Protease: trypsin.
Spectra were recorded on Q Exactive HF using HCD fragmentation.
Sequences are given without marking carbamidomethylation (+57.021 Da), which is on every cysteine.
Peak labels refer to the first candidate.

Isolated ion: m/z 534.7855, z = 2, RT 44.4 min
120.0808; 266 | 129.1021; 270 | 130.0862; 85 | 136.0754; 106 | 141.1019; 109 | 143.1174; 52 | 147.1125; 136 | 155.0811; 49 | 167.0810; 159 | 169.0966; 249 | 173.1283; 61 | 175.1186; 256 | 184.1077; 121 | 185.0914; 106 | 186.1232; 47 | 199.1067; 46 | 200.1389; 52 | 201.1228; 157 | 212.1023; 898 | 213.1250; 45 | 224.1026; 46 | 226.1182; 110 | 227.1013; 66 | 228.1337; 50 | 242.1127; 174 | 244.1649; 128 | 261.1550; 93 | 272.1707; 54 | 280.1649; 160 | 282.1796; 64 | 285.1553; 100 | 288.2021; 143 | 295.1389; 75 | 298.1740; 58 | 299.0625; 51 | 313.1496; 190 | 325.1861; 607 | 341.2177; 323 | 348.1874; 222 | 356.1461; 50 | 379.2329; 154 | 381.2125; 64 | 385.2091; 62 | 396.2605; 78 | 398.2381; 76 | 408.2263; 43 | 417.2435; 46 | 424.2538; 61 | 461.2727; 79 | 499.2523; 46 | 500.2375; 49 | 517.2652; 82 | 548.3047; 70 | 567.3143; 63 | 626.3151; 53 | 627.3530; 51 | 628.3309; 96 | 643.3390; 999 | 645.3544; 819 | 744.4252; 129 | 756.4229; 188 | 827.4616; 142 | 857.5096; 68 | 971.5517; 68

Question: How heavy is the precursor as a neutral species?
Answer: With 1.00728 as the proton mass, (m/z − 1.00728) × 2 = 1067.556 Da.

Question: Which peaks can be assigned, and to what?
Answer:
643.3390 → y5
175.1186 → y1
313.1496 → b4
756.4229 → y6
242.1127 → b3
379.2329 → int PALP
288.2021 → y2
827.4616 → y7
226.1182 → int GPA
285.1553 → a4
295.1389 → b4-H2O
282.1796 → int PAL
626.3151 → y5-NH3
356.1461 → int PEE
417.2435 → y3
224.1026 → b3-H2O
408.2263 → b5-H2O

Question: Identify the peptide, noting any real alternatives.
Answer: SGPALPEELR (99%)

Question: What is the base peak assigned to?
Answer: m/z 643.3390 represents y5, namely the last 5 residues (PEELR), charge 1+.

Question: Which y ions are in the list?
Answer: y1, y2, y3, y5, y6 and y7.

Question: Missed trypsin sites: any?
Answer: The peptide contains none.

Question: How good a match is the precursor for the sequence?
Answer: Computed m/z 534.7878, giving -4.4 ppm error.